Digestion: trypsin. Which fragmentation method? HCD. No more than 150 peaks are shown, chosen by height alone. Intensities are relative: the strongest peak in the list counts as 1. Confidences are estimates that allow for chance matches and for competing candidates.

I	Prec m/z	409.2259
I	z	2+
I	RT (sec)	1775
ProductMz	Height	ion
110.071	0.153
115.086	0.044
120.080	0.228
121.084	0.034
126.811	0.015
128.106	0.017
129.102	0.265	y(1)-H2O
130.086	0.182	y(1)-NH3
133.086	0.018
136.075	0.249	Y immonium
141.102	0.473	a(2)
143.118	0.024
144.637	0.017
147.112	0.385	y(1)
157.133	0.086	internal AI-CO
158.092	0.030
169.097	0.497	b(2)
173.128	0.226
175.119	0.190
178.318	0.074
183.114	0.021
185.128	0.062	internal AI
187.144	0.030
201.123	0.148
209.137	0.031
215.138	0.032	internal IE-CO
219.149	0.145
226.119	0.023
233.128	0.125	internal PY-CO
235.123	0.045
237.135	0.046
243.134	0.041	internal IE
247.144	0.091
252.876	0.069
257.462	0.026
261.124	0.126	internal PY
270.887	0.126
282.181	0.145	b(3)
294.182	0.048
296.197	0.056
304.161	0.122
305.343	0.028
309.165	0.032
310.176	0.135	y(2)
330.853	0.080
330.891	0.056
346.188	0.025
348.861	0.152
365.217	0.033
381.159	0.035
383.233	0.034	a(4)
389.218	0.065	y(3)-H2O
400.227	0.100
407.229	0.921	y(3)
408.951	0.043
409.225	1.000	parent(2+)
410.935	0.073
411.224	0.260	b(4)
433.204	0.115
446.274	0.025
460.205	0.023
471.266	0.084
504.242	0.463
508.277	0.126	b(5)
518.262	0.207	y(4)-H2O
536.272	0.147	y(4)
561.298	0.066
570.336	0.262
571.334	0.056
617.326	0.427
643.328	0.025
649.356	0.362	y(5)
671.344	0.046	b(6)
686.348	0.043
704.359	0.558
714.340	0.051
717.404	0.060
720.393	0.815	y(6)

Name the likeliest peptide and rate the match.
{"PAIEPYK": "confident, 99%"}